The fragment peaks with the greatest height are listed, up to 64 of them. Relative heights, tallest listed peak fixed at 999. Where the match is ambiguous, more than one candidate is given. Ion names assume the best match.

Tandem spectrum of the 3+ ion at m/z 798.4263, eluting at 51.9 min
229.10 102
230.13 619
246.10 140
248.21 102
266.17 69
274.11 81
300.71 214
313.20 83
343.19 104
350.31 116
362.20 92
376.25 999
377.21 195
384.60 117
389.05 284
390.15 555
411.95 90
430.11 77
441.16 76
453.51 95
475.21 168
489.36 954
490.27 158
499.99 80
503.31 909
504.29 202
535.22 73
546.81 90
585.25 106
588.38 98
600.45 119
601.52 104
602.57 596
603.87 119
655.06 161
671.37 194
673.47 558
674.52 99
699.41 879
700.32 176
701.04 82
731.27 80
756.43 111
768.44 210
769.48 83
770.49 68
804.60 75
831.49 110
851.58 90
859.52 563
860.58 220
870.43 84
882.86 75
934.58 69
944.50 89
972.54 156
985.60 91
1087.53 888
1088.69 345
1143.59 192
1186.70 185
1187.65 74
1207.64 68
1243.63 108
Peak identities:
a1	362.20
y1	376.25
y1 13C	377.21
b1	390.15
a2	475.21
y2	489.36
y2 13C	490.27
b2	503.31
b2 13C	504.29
b3	600.45
y3	602.57
a4	671.37
y4	673.47
y4 13C	674.52
b4	699.41
b4 13C	700.32
a5	831.49
b5	859.52
b5 13C	860.58
y6	934.58
b6	972.54
b7	1087.53
b7 13C	1088.69
b8	1186.70
b8 13C	1187.65
y9	1207.64
b9	1243.63
ID: (+229.16)-C(+57.02)LPVC(+57.02)IDVGTDNM(+15.99)ALLK(+229.16) [firm, 99%]
Chemical formula: C97[13C]8H179N23[15N]2O31S3 | Calculated mass: 2392.2570 Da | Explained intensity: 68% | Backbone bonds with an ion: 14 of 16 | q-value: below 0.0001 | Organism: Mus musculus | Stretches of unproven order: T10-D11, N12-M13

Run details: organism=Mus musculus. Proteolytic enzyme: trypsin. For these measurements the instrument was Orbitrap Eclipse. Fragments were measured at unit resolution, so match them within 0.5 m/z.